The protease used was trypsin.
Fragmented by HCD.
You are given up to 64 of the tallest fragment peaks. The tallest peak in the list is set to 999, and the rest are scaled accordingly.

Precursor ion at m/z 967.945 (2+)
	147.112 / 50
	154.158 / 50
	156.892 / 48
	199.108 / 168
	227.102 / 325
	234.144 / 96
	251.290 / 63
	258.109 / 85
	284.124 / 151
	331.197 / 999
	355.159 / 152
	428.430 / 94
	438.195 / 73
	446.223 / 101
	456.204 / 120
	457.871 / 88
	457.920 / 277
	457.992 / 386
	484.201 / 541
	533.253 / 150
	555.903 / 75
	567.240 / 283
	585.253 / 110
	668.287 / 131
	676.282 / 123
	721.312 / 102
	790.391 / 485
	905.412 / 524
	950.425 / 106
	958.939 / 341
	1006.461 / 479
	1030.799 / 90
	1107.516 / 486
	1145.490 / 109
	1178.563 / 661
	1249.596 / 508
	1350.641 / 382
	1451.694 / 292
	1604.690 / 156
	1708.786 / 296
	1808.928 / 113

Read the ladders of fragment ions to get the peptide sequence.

The 2+ precursor at m/z 967.945 corresponds to a neutral mass of 1933.875 Da.

y ions: C-terminus first, starting mass water plus a proton (19.018):
y1 147.112: +128.094 = K
y2 234.144: +87.032 = S
y3 331.197: +97.053 = P
y4 446.223: +115.026 = D
y5 533.253: +87.030 = S
y ion 790.391: +257.138 = a gap, perhaps E + K, or R + T
y ion 905.412: +115.021 = maybe D
y ion 1006.461: +101.049 = T
y ion 1107.516: +101.055 = T
y ion 1178.563: +71.047 = A
y ion 1249.596: +71.033 = A
y ion 1350.641: +101.045 = T
y ion 1451.694: +101.053 = T
y ion 1708.786: +257.092 = a gap, perhaps C(+57.02) + P, or E + Q
Taking the last y ion from MH+ leaves 226.10 = a gap, perhaps E + P

Here is the b series, read from the N-terminus and starting from a proton (1.007):
b2 227.102: +226.095 = a gap, perhaps E + P
b3 284.124: +57.022 = G
b4 355.159: +71.035 = A
b5 484.201: +129.042 = E
b6 585.253: +101.052 = T
b ion 1145.490: +560.237 = a gap, left open
b ion 1604.690: +459.200 = a gap, left open
Mass difference, last b ion to MH+ minus H2O: 312.18 = a gap, left open

What the steps support is <gap 226.095>GAETTAATT<gap 115.021><gap 257.138>SDPSK; they leave the rest open.

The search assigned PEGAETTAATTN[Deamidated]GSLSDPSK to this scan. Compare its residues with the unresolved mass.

PE accounts for the 226.095 gap (calc. 226.095).
N[Deamidated] accounts for the 115.021 gap (calc. 115.027).
GSL accounts for the 257.138 gap (calc. 257.138).
Its calculated mass is 1933.875 Da, and the precursor gives 1933.875.

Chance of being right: 0.99
Peak assignments:
* 147.112 = y1
* 199.108 = a2
* 227.102 = b2
* 234.144 = y2
* 258.109 = EGA internal
* 284.124 = b3
* 331.197 = y3
* 355.159 = b4
* 446.223 = y4
* 484.201 = b5
* 533.253 = y5
* 567.240 = b6-H2O
* 585.253 = b6
* 668.287 = b7-H2O
* 790.391 = y8
* 905.412 = y9
* 958.939 = parent-H2O++
* 1006.461 = y10
* 1107.516 = y11
* 1145.490 = b12
* 1178.563 = y12
* 1249.596 = y13
* 1350.641 = y14
* 1451.694 = y15
* 1604.690 = b17
* 1708.786 = y18